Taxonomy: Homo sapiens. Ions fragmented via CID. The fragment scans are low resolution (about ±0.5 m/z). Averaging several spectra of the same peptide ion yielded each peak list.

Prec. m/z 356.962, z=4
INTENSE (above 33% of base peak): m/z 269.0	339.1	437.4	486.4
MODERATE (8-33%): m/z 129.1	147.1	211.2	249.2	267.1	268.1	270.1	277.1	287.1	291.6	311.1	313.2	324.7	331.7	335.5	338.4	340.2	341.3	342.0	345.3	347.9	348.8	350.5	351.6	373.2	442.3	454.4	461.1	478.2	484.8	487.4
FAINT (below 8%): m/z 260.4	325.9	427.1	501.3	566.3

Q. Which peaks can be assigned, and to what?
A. 147.1 (y1 +K), 373.2 (y3 +EP), 501.3 (y4 +Q), 486.4 (y8 2+), 454.4 (b4), 129.1 (y1-H2O), 211.2 (b2-NH3), 313.2 (a3)

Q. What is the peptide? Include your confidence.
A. KVLIVYAHQEPK (confidence 95%)

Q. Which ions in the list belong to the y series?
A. y1, y3, y4 and y8.